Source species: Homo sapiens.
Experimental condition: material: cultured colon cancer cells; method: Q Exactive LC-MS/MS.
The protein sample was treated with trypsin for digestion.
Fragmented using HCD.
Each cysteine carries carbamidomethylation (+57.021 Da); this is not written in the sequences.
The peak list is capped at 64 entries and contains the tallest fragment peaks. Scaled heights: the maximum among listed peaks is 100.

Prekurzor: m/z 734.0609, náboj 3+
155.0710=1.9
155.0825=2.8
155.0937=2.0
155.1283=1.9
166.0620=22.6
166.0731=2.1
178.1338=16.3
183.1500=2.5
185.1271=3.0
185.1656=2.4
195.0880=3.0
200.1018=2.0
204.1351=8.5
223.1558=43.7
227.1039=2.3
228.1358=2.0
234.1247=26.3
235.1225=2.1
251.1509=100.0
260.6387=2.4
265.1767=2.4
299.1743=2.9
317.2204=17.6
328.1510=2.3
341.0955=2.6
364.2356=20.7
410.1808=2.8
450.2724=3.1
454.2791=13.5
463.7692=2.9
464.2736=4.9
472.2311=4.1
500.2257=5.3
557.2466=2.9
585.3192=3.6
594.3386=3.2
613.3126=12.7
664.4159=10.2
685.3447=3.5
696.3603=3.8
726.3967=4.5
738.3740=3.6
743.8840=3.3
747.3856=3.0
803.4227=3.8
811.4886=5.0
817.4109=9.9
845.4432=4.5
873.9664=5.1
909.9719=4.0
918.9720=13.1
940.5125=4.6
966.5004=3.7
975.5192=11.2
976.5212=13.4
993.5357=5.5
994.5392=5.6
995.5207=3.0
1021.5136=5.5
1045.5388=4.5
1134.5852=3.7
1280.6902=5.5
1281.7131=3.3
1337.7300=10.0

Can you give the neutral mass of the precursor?
Neutral mass = 3 × (m/z − 1.00728) = 2199.161 Da.

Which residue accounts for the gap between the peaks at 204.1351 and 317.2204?
The step is 113.0853; leucine or isoleucine (L/I) has residue mass 113.0841 and matches it.

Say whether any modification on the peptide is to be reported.
No modifications to list.

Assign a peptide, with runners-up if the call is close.
LHIFSGAHGPEKDFPLHLGK
Reliability: almost certain

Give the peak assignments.
204.1351 → y2 +GK
317.2204 → y3 +L
454.2791 → y4 +H
664.4159 → y6 +PL
811.4886 → y7 +F
1337.7300 → y12
845.4432 → y16++
918.9720 → y17++ +F
975.5192 → y18++ +I
251.1509 → b2 +LH
364.2356 → b3 +I
726.3967 → b7
817.4109 → b15++
909.9719 → y17-H2O++
223.1558 → a2
155.0825 → int GP
195.0880 → int HG
227.1039 → int PE

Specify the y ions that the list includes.
y2, y3, y4, y6, y7, y12, y16, y17 and y18.

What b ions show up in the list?
b2, b3, b7 and b15.